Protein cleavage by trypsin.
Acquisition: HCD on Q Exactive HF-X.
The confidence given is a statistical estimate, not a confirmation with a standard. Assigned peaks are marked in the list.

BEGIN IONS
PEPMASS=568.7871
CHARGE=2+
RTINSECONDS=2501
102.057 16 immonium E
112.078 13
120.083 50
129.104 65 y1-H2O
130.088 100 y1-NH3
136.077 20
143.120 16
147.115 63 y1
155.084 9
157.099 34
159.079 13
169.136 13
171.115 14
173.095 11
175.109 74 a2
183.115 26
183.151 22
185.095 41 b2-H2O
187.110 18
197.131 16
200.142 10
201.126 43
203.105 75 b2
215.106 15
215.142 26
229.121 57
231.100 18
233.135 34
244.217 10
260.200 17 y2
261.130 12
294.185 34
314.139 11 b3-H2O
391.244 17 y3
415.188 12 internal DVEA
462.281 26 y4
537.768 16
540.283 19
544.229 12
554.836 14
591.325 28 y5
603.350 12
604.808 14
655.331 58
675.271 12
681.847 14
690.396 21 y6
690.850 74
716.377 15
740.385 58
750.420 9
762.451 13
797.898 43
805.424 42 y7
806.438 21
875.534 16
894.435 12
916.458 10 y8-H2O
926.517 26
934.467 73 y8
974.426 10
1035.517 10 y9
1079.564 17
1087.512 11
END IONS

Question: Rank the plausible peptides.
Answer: TTEDVEAMIK (prob. 99%)